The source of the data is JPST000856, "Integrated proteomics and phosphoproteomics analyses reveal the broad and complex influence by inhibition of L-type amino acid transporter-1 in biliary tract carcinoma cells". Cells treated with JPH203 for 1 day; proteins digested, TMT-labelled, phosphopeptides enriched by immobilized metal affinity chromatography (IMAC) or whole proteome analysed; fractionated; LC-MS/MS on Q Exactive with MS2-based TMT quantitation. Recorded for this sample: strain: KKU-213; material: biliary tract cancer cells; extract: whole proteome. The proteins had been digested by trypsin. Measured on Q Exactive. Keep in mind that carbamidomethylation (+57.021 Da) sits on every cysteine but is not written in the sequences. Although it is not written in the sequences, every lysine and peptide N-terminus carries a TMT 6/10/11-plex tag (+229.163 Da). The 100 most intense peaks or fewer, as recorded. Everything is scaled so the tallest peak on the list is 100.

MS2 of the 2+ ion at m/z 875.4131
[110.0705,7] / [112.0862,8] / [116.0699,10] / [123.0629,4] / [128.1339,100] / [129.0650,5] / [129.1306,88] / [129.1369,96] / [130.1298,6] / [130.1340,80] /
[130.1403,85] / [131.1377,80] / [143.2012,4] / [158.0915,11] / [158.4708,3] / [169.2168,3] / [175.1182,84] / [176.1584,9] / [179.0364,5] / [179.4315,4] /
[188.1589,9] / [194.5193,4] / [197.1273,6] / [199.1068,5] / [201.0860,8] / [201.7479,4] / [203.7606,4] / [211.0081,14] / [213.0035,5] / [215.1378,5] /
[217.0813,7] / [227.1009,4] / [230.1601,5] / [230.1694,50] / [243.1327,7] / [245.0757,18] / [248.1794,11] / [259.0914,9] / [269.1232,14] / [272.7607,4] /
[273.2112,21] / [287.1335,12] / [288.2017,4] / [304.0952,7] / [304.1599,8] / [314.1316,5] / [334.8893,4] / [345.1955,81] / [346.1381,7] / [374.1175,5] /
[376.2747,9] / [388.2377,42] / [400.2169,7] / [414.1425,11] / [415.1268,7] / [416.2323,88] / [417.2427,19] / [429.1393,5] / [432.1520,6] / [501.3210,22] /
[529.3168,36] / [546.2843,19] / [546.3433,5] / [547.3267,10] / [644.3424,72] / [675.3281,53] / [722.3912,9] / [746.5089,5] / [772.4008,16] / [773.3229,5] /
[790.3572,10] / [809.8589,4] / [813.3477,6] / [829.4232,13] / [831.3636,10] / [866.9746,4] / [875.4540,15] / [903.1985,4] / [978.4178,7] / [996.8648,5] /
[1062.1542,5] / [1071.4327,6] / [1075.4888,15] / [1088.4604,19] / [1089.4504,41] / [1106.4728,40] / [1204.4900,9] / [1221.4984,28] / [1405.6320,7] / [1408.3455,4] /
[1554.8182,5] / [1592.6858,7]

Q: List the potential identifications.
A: DAIN[Deamidated]QGMDEELER, probability 0.99

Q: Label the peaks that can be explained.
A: y1+ (175.1182), y2+ (304.1599), y3+ (417.2427), y4+ (546.2843), y5+ (675.3281), y6+ (790.3572), y8+ (978.4178), y9+ (1106.4728), y10+ (1221.4984), y12+ (1405.6320), b1+ (345.1955), b2+ (416.2323), b3+ (529.3168), b4+ (644.3424), b5+ (772.4008), b6+ (829.4232), b8+ (1075.4888), y1-NH3+ (158.0915), y2-NH3+ (287.1335), y3-NH3+ (400.2169), y6-NH3+ (773.3229), y9-H2O+ (1088.4604), y9-NH3+ (1089.4504), a2+ (388.2377), a3+ (501.3210), int. EL-CO (215.1378), int. DE-CO (217.0813), int. EL (243.1327), int. DE (245.0757), int. EE (259.0914), int. GMD (304.0952), int. DEE (374.1175), int. N[Deamidated]QGM (432.1520), imm(R-NH3) (112.0862), intact tag (230.1694), tag reporter (128.1339), tag reporter (129.1306), tag reporter (129.1369), tag reporter (130.1298), tag reporter (130.1340), tag reporter (130.1403), tag reporter (131.1377)